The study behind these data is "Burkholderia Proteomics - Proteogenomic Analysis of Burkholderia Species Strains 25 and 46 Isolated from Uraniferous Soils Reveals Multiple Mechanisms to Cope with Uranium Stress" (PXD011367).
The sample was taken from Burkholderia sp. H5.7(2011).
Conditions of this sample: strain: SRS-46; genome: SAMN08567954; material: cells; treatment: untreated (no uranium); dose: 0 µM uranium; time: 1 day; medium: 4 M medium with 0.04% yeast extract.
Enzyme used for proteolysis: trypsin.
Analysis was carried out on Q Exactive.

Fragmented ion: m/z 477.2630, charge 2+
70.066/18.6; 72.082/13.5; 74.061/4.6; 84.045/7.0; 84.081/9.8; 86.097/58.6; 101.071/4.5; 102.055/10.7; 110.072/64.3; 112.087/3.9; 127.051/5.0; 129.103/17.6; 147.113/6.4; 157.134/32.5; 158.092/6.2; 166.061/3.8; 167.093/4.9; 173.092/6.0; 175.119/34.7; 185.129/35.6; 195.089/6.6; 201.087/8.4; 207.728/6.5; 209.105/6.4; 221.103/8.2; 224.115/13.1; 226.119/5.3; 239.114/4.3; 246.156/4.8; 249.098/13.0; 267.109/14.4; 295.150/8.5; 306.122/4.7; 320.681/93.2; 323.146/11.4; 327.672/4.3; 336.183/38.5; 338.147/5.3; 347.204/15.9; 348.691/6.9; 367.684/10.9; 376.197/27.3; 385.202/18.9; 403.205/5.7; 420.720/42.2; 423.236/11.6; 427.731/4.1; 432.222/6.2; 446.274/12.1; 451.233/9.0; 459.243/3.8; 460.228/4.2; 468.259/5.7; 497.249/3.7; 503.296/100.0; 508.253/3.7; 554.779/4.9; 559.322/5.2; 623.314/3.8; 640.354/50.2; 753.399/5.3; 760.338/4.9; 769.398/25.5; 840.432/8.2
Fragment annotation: 175.12 (y1 +R); 347.20 (y3 +AT); 446.27 (y4 +V); 503.30 (y5 +G); 640.35 (y6 +H); 320.68 (y6++); 769.40 (y7 +E); 385.20 (y7++); 840.43 (y8 +A); 420.72 (y8++); 185.13 (b2 +LA); 451.23 (b4 +EH); 226.12 (b4++); 508.25 (b5 +G); 158.09 (y1-NH3); 376.20 (y7-H2O++); 157.13 (a2); 423.24 (a4); 468.26 (parent-H2O++); 167.09 (int. HG-CO); 173.09 (int. AT); 195.09 (int. HG); 201.09 (int. AE); 239.11 (int. EH-CO); 249.10 (int. EH-H2O); 267.11 (int. EH); 338.15 (int. AEH); 72.08 (Imm-V); 74.06 (Imm-T); 84.05 (Imm-E-H2O); 86.10 (Imm-L/I); 102.06 (Imm-E); 110.07 (Imm-H); 112.09 (Imm-R-NH3)
First choice: LAEHGVATR (confident)
Formula: C40H68N14O13
Error: +2.5 ppm
From protein: Transcription termination/antitermination protein NusA (nusA, A0A119TP25)
Precursor neutral mass: 952.511 Da
Order not fixed by the main ion series: A7-T8